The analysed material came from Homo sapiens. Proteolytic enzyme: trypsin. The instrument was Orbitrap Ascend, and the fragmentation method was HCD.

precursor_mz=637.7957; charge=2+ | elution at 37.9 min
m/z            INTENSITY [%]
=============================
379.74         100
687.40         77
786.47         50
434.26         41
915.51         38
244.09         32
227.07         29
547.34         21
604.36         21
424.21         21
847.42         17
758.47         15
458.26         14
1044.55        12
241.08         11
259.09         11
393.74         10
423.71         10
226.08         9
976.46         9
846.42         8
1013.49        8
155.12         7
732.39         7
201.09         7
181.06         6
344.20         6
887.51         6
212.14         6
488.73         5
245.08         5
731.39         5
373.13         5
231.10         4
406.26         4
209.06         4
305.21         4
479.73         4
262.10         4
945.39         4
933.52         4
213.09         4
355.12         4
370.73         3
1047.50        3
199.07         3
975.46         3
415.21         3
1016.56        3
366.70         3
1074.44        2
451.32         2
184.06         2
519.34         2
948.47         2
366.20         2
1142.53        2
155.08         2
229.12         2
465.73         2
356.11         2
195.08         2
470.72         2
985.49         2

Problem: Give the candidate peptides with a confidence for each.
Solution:
#1 [TMTpro]-ELGT[Phospho]VEEN, probability 99%

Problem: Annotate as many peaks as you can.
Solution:
y2 262.10
b1 434.26
b2 547.34
b3 604.36
b6 1013.49
b7 1142.53
y2-H2O 244.09
y2-NH3 245.08
y3-H2O 373.13
b4-H3PO4 687.40
b5-H3PO4 786.47
b6-H3PO4 915.51
b7-H3PO4 1044.55
a1 406.26
a2 519.34
a6 985.49
int VE 229.12
int EE-CO 231.10
int EE-H2O 241.08
int EE 259.09
intact tag 305.21

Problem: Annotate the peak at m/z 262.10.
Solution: Assignment for m/z 262.10: y2, i.e. the last 2 residues (EN), charge 1+.